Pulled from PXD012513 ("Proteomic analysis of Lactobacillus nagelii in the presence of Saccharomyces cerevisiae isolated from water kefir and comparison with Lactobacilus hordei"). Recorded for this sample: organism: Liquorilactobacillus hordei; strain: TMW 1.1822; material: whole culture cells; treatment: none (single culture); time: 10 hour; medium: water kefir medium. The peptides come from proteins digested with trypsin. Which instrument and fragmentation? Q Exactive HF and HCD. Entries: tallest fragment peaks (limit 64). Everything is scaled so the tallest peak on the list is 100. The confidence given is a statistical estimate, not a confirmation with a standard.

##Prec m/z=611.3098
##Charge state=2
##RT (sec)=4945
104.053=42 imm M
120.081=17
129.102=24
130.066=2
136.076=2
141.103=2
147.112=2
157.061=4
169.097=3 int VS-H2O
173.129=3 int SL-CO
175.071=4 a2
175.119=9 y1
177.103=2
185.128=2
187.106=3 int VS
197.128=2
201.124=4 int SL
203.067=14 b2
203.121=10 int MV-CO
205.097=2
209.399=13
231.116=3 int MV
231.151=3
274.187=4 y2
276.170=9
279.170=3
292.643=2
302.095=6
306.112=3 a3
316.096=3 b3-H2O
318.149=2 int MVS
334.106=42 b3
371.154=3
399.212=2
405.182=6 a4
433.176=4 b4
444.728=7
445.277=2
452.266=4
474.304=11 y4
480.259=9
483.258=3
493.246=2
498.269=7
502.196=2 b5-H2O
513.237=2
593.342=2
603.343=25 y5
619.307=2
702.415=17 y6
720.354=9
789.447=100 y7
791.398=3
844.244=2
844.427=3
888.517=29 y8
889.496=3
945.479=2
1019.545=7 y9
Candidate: SDMVSVESLVR
Estimated probability: 99%
Alternatives: -
Chemical formula: C50H88N14O19S
Calculated mass: 1220.6071 Da
Source protein: HPr kinase/phosphorylase (hprK, A0A3Q8CSG7)
Species: Liquorilactobacillus hordei
Neutral mass: 1220.605 Da
Residues the ladder does not order: S1-D2, S8-L9